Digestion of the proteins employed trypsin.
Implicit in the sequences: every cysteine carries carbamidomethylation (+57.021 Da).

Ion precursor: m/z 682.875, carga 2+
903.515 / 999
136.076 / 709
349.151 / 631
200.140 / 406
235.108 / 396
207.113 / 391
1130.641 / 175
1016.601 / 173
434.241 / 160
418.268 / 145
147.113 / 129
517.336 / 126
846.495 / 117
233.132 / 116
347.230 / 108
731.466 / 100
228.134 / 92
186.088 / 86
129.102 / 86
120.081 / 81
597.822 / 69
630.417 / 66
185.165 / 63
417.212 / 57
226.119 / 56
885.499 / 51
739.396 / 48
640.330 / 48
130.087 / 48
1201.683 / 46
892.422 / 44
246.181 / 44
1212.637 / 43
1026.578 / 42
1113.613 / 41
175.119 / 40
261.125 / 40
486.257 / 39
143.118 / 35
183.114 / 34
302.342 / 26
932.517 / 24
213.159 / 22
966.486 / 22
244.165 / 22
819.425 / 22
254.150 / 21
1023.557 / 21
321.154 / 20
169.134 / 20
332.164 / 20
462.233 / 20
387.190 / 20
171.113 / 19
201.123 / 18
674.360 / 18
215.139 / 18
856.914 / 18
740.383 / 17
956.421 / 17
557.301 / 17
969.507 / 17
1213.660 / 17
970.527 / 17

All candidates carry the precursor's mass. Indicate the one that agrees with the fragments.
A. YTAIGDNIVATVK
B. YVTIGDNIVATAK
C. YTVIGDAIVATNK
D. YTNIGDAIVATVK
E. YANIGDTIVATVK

The answer is E, YANIGDTIVATVK. A count of matched b and y ions gives 7 for A, 2 for B, 3 for C, 7 for D and 15 for E.

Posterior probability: 99%
Ions assigned: 129.10 (y1-H2O+), 130.09 (y1-NH3+), 136.08 (imm Y), 143.12 (int(IG-CO)), 147.11 (y1+), 171.11 (int(IG)), 183.11 (int(TV-H2O)), 185.17 (int(IV-CO)), 186.09 (int(AN)), 200.14 (int(NI-CO)), 201.12 (int(TV)), 207.11 (a2+), 213.16 (int(IV)), 215.14 (int(TI)), 228.13 (int(NI)), 235.11 (b2+), 246.18 (y2+), 321.15 (a3+), 347.23 (y3+), 349.15 (b3+), 387.19 (int(IGDT)), 418.27 (y4+), 434.24 (a4+), 462.23 (b4+), 517.34 (y5+), 630.42 (y6+), 674.36 (p-NH3++), 731.47 (y7+), 846.50 (y8+), 885.50 (y9-H2O+), 903.52 (y9+), 1016.60 (y10+), 1113.61 (y11-NH3+), 1130.64 (y11+), 1201.68 (y12+)